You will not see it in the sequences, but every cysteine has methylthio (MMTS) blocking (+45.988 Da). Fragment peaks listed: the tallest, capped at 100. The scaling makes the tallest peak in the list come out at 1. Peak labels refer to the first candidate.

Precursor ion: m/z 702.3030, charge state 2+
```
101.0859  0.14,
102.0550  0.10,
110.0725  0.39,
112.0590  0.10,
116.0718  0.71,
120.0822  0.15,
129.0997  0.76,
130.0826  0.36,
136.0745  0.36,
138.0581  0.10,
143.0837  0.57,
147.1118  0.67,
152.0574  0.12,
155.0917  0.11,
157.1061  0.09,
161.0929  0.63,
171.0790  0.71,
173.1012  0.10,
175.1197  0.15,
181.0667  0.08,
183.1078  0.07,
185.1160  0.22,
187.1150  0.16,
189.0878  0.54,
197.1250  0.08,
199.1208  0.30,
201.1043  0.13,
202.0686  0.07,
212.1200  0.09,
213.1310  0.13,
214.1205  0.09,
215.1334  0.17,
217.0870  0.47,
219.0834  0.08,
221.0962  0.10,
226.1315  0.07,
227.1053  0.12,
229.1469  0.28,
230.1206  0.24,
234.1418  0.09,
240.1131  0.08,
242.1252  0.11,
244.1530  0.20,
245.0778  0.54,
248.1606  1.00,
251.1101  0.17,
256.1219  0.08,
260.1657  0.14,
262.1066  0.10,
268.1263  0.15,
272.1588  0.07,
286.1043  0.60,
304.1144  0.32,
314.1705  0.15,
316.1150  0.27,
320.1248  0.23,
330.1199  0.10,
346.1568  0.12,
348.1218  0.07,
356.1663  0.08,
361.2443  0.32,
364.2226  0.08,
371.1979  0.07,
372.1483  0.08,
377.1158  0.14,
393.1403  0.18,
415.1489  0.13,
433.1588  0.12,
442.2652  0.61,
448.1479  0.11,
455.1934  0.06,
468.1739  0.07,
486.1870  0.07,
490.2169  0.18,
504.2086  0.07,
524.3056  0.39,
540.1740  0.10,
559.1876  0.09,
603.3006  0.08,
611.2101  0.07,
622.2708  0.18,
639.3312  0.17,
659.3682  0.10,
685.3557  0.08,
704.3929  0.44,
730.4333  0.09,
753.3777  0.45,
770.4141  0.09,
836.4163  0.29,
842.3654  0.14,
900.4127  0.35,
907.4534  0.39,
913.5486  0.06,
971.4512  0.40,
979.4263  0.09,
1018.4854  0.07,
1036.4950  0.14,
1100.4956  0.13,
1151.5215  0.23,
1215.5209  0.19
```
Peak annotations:
E immonium: 102.0550
Y immonium: 136.0745
y1: 147.1118
a2: 161.0929
b2-H2O: 171.0790
b2: 189.0878
y2: 248.1606
b3-H2O: 286.1043
b3: 304.1144
int(DEA): 316.1150
int(EAM[Oxidation]): 348.1218
y3: 361.2443
int(M[Oxidation]ND): 377.1158
int(NDY): 393.1403
b4-H2O: 415.1489
b4: 433.1588
int(AM[Oxidation]ND): 448.1479
b5-H2O: 486.1870
y4: 524.3056
int(M[Oxidation]NDY): 540.1740
y5: 639.3312
y6: 753.3777
y7-CH4SO: 836.4163
y7: 900.4127
y8-CH4SO: 907.4534
y8: 971.4512
y9-CH4SO: 1036.4950
y9: 1100.4956
y10-CH4SO: 1151.5215
y10: 1215.5209
Proposed peptide: STDEAM[Oxidation]NDYITK
How sure: 99%
Modifications: oxidation on M6 | Chemical formula: C57H90N14O25S | Theoretical neutral mass: 1402.5922 Da | Precursor error: -0.6 ppm | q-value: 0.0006

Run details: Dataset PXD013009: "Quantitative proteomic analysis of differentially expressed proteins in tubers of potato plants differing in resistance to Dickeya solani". The material is from Solanum tuberosum. Sample conditions: material: tuber tissue. Proteins were proteolysed with trypsin. Tandem mass spectra were obtained on Q Exactive.